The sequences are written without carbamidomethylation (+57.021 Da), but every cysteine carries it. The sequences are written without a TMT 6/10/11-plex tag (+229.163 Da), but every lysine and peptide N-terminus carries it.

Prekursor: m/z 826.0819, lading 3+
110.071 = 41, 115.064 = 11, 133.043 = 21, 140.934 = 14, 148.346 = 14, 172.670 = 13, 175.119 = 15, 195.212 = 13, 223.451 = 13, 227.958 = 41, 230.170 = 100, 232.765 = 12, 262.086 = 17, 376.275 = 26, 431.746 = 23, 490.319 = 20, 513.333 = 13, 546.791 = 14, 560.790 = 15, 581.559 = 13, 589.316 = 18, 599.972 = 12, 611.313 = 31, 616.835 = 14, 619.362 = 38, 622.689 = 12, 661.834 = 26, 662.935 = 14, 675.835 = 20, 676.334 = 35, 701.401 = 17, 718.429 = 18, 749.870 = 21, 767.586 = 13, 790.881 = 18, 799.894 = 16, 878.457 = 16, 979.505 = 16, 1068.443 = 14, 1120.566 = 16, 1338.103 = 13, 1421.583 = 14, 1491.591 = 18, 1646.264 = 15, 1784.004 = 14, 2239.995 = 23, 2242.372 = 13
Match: KCDEETEFTCVENK
P(correct): 0.99
PTMs: only the fixed ones | Molecular formula: C96[13C]12H173N22[15N]3O36S2 | Monoisotopic mass: 2475.2230 Da | Matched intensity: 43% | Bonds covered: 10 of 13 | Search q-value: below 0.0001 | Measured neutral mass: 2475.224 Da | Order taken from the database: K1-D3
Ion assignments:
- 133.043: imm. C(cam)
- 230.170: cleaved tag
- 376.275: y1
- 431.746: b3²⁺
- 490.319: y2
- 560.790: b5²⁺
- 611.313: b6²⁺
- 619.362: y3
- 675.835: b7²⁺
- 701.401: y4-NH3
- 718.429: y4
- 790.881: b9-H2O²⁺
- 799.894: b9²⁺
- 878.457: y5
- 979.505: y6
- 1120.566: b5

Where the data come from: Organism: Drosophila melanogaster. The sample: material: embryos; time: 18-24 h after egg laying; extract: anti-HA immunoprecipitation; mixed conditions: BRWD3-HA IP and Oregon-R control IP, 3 replicates each. The protein sample was treated with trypsin for digestion. Fragmentation by HCD; spectra measured on Orbitrap Fusion.